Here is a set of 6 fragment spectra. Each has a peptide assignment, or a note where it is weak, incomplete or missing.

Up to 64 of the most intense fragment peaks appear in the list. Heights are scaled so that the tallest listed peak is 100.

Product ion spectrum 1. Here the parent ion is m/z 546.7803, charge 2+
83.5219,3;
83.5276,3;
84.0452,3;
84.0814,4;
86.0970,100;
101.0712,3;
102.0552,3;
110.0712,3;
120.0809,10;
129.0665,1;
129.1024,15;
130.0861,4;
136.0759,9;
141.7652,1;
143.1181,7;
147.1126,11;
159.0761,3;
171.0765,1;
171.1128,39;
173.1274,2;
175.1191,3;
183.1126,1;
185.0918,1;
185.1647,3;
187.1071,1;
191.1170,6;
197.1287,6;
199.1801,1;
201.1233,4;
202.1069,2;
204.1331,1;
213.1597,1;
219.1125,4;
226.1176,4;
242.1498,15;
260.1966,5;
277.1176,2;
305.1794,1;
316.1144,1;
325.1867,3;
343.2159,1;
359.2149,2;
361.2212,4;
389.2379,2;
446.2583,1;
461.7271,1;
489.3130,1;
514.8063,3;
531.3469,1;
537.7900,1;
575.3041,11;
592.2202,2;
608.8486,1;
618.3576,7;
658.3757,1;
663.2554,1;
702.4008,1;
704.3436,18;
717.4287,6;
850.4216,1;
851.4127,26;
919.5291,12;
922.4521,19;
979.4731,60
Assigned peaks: {"147.1126": "y1", "260.1966": "y2", "389.2379": "y3", "575.3041": "y4", "704.3436": "y5", "851.4127": "y6", "922.4521": "y7", "461.7271": "y7++", "979.4731": "y8", "171.1128": "b2", "242.1498": "b3", "129.1024": "y1-H2O", "130.0861": "y1-NH3", "143.1181": "a2", "101.0712": "int GA-CO", "129.0665": "int GA", "191.1170": "int AF-CO", "219.1125": "int AF", "277.1176": "int FE", "316.1144": "int EE(+57.02)", "592.2202": "int FEE(+57.02)E", "84.0452": "Imm-E-H2O", "84.0814": "Imm-K-NH3", "86.0970": "Imm-L/I", "102.0552": "Imm-E", "120.0809": "Imm-F"}
Candidates, best first:
* IGAFEE(+57.02)ELK (prob. 0.40)
* IGAFEEE(+57.02)LK (prob. 0.35)
Localization is not certain.

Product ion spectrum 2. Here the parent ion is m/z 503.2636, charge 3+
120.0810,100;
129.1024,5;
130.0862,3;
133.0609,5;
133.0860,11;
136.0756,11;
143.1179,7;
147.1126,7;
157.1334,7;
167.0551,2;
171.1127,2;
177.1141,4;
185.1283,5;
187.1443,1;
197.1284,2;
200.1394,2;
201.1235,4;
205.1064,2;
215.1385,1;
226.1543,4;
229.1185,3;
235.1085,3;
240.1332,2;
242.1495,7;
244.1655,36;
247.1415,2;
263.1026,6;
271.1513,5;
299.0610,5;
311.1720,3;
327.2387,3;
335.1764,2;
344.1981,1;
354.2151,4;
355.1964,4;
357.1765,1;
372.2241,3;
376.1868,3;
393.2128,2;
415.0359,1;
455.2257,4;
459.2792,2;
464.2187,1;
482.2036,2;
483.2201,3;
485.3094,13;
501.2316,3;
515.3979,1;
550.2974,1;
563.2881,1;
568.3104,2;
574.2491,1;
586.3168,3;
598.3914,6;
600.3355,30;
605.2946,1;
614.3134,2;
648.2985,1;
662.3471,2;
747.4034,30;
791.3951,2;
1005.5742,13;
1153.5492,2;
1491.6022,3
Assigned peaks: {"147.1126": "y1", "244.1655": "y2", "372.2241": "y3", "485.3094": "y4", "600.3355": "y5", "747.4034": "y6", "1153.5492": "y10", "185.1283": "b2", "242.1495": "b3", "614.3134": "b7", "129.1024": "y1-H2O", "130.0862": "y1-NH3", "226.1543": "y2-H2O", "354.2151": "y3-H2O", "355.1964": "y3-NH3", "157.1334": "a2", "586.3168": "a7", "143.1179": "int GI-CO", "171.1127": "int GI", "201.1235": "int IS", "229.1185": "int DL", "235.1085": "int FD-CO", "263.1026": "int FD", "357.1765": "int DLQ", "376.1868": "int FDL", "120.0810": "Imm-F"}
Candidates, best first:
* LAGISS(+27.99)GFFDLQPK (prob. 0.45)
* LAGIS(+27.99)SGFFDLQPK (prob. 0.40)
Localization is not certain.

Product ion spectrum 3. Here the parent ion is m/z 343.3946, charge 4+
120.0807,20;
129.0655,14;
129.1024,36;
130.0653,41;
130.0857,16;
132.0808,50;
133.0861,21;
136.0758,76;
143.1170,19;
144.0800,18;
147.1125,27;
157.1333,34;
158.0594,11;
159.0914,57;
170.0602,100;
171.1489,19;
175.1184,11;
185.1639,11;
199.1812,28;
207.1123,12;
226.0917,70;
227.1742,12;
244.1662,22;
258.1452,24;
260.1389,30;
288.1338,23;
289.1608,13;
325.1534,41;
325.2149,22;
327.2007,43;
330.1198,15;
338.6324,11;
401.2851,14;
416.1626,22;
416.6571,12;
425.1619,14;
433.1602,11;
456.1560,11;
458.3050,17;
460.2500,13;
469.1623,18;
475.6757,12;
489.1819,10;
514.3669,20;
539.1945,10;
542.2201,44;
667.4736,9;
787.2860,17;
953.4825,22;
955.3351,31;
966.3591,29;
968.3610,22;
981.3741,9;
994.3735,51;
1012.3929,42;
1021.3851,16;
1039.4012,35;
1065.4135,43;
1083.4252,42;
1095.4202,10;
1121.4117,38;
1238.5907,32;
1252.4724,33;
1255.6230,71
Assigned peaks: {"147.1125": "y1", "425.1619": "y7++", "1012.3929": "y8", "1083.4252": "y9", "542.2201": "y9++", "288.1338": "b2", "994.3735": "b8", "1095.4202": "b9", "129.1024": "y1-H2O", "130.0857": "y1-NH3", "258.1452": "y2-H2O", "416.1626": "y7-H2O++", "416.6571": "y7-NH3++", "1065.4135": "y9-H2O", "1252.4724": "y10-NH3", "260.1389": "a2", "966.3591": "a8", "120.0807": "Imm-F", "136.0758": "Imm-Y", "159.0914": "Imm-W"}
Candidates, best first:
* TWAYETFGTEK and a calcium ion in place of two protons (+37.947 Da), position not fixed by the fragments (prob. 0.90)

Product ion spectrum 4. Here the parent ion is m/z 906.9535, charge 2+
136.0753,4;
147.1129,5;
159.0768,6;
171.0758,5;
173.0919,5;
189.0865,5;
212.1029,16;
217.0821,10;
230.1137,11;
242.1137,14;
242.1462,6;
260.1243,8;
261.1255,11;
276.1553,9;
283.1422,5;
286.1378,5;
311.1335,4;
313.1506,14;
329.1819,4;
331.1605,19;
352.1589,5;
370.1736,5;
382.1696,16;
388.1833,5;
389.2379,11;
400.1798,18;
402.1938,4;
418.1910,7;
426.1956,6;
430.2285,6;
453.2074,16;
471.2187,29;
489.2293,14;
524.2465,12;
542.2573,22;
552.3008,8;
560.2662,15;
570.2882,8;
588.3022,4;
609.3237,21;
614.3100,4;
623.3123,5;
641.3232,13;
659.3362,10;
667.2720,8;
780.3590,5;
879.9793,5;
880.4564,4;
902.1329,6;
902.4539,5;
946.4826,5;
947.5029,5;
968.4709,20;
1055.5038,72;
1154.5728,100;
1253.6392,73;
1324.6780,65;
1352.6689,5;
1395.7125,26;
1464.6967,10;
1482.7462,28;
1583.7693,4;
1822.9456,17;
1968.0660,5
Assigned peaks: {"147.1129": "y1", "276.1553": "y2", "389.2379": "y3", "552.3008": "y4", "609.3237": "y5", "968.4709": "y8", "1055.5038": "y9", "1154.5728": "y10", "1253.6392": "y11", "1324.6780": "y12", "1395.7125": "y13", "1482.7462": "y14", "159.0768": "b2", "230.1137": "b3", "331.1605": "b4", "418.1910": "b5", "489.2293": "b6", "560.2662": "b7", "659.3362": "b8", "212.1029": "b3-H2O", "313.1506": "b4-H2O", "400.1798": "b5-H2O", "471.2187": "b6-H2O", "542.2573": "b7-H2O", "641.3232": "b8-H2O", "171.0758": "int TS-H2O", "173.0919": "int AT", "189.0865": "int TS", "242.1137": "int SAT-H2O", "260.1243": "int SAT", "329.1819": "int SAAV", "136.0753": "Imm-Y"}
Candidates, best first:
* ASATSAAVVSD(-18.01)YVGYLEK (prob. 0.85)
Bond coverage: 14 of 17 | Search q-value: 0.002

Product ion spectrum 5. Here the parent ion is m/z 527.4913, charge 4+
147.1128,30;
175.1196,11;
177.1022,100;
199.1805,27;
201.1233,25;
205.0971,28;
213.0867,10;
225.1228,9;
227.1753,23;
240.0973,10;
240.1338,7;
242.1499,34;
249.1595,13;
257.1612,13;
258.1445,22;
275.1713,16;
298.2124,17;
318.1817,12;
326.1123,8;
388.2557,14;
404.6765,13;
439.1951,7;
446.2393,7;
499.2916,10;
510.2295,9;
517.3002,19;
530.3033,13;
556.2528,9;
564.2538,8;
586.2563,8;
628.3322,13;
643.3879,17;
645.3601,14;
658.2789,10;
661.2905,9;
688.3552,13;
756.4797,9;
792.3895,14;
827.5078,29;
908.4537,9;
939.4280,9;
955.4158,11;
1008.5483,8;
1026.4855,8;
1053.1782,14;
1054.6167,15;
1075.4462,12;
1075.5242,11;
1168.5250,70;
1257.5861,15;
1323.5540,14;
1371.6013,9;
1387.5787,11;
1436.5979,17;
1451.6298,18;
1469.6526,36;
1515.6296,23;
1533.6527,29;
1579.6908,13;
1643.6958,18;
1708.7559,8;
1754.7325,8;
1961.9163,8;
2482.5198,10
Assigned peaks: no ion series assigned
Candidates, best first: unidentified

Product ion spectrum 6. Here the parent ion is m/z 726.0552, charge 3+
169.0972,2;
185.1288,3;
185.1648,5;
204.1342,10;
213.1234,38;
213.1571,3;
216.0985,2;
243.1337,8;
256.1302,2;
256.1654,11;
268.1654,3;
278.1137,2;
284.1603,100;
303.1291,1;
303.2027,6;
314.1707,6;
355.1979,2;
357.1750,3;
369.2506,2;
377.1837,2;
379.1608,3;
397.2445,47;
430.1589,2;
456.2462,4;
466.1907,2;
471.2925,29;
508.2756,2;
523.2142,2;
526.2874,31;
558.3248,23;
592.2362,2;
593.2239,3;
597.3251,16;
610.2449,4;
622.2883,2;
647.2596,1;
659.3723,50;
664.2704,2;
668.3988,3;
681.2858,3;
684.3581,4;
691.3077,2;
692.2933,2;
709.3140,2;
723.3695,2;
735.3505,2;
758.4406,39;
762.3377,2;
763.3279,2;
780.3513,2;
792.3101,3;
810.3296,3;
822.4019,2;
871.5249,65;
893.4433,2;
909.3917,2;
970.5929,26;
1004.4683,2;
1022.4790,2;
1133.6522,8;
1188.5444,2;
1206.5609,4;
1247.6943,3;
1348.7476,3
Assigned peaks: {"204.1342": "y2", "303.2027": "y3", "471.2925": "y5", "558.3248": "y6", "659.3723": "y7", "758.4406": "y8", "871.5249": "y9", "970.5929": "y10", "1133.6522": "y11", "1247.6943": "y12", "1348.7476": "y13", "213.1234": "b2", "284.1603": "b3", "397.2445": "b4", "526.2874": "b5", "597.3251": "b6", "684.3581": "b7", "1206.5609": "b12", "508.2756": "b5-H2O", "723.3695": "b8-H2O", "1188.5444": "b12-H2O", "185.1288": "a2", "256.1654": "a3", "369.2506": "a4", "169.0972": "int PA", "216.0985": "int TN", "243.1337": "int LE", "256.1302": "int SPA", "268.1654": "int PAV", "278.1137": "int NY", "303.1291": "int STN", "314.1707": "int ALE", "355.1979": "int SPAV", "357.1750": "int TSPA", "377.1837": "int NYV", "379.1608": "int TNY", "466.1907": "int STNY"}
Candidates, best first:
* (+27.99)-LAALEASGSTNYVLVTSPAVGK (prob. 0.90)
Bond coverage: 17 of 21 | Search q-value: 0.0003

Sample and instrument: Biological source: Arabidopsis thaliana. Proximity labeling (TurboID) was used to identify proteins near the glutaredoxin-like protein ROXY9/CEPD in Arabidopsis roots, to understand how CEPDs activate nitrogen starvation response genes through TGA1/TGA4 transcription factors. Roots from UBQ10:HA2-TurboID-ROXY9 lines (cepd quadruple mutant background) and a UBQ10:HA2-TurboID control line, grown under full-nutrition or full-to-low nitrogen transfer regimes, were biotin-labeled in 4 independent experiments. Digested with trypsin. Acquisition was done on Q Exactive HF. Charge deconvolution was applied to those fragments whose charge was readable.